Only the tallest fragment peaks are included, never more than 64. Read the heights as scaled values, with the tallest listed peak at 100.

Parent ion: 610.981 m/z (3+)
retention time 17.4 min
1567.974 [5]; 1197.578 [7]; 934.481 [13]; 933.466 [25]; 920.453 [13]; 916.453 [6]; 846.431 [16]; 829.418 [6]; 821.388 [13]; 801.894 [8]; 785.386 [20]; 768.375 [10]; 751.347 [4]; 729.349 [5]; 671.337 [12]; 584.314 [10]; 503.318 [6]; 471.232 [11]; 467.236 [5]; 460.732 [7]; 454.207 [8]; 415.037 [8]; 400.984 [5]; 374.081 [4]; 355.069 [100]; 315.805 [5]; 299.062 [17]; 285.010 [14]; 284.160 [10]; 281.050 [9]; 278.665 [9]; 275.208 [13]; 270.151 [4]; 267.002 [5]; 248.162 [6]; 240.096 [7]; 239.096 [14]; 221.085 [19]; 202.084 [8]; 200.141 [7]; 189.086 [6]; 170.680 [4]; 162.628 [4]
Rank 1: KNNNISNISNNDLDKK [0.99]
PTMs: none | Chemical formula: C74H127N25O29 | Calculated mass: 1829.9232 Da | Matched intensity: 28% | Bond coverage: 8 of 15 | Neutral mass: 1829.921 Da | Order not shown by the fragments: K1-N4, N10-D12, L13-D14
Labelled peaks:
1567.974 [5] [n/a]; 1197.578 [7] [n/a]; 934.481 [13] [n/a]; 933.466 [25] [y8]; 920.453 [13] [n/a]; 916.453 [6] [n/a]; 846.431 [16] [y7]; 829.418 [6] [n/a]; 821.388 [13] [n/a]; 801.894 [8] [n/a]; 785.386 [20] [b7]; 768.375 [10] [b7-NH3]; 751.347 [4] [n/a]; 729.349 [5] [n/a]; 671.337 [12] [b6]; 584.314 [10] [b5]; 503.318 [6] [y4]; 471.232 [11] [b4]; 467.236 [5] [y8 2+]; 460.732 [7] [n/a]; 454.207 [8] [b4-NH3]; 415.037 [8] [n/a]; 400.984 [5] [n/a]; 374.081 [4] [n/a]; 355.069 [100] [n/a]; 315.805 [5] [n/a]; 299.062 [17] [n/a]; 285.010 [14] [n/a]; 284.160 [10] [n/a]; 281.050 [9] [n/a]; 278.665 [9] [n/a]; 275.208 [13] [y2]; 270.151 [4] [n/a]; 267.002 [5] [n/a]; 248.162 [6] [n/a]; 240.096 [7] [n/a]; 239.096 [14] [n/a]; 221.085 [19] [n/a]; 202.084 [8] [n/a]; 200.141 [7] [n/a]; 189.086 [6] [n/a]; 170.680 [4] [n/a]; 162.628 [4] [n/a]

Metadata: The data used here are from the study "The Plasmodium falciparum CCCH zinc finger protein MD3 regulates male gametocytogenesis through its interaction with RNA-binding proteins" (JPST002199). Sample conditions: organism: Plasmodium falciparum. The proteins were cleaved with trypsin. Fragmentation technique: HCD.